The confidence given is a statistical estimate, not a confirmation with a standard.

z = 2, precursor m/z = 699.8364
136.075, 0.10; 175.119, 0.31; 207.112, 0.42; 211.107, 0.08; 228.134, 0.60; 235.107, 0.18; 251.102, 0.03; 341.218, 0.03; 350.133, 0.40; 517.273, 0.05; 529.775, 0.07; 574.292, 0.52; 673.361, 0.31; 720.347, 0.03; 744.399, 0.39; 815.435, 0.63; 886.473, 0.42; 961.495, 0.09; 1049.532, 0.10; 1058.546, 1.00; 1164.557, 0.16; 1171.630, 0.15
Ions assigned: y1 +R 175.12 | y5 517.27 | y6 +G 574.29 | y7 +V 673.36 | y8 +A 744.40 | y9 +A 815.44 | y10 +A 886.47 | y11 +Y 1049.53 | y12 +D 1164.56 | b2 +SF 235.11 | b3 +D 350.13 | a2 207.11 | AVG internal 228.13 | imm(Y) 136.08
ID: SFDYAAAVGGVADR [near certain]
Mods: none | Monoisotopic mass: 1397.6575 Da | Backbone bonds with an ion: 9 of 13 | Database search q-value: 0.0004 | Order taken from the database: S1-F2, G10-D13

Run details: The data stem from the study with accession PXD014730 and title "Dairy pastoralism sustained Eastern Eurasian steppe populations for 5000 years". Conditions of this sample: organism: Homo sapiens (ancient); material: dental calculus; extract: demineralized, SP3 protein extraction. The proteins underwent trypsin digestion. Instrument of acquisition: Q Exactive.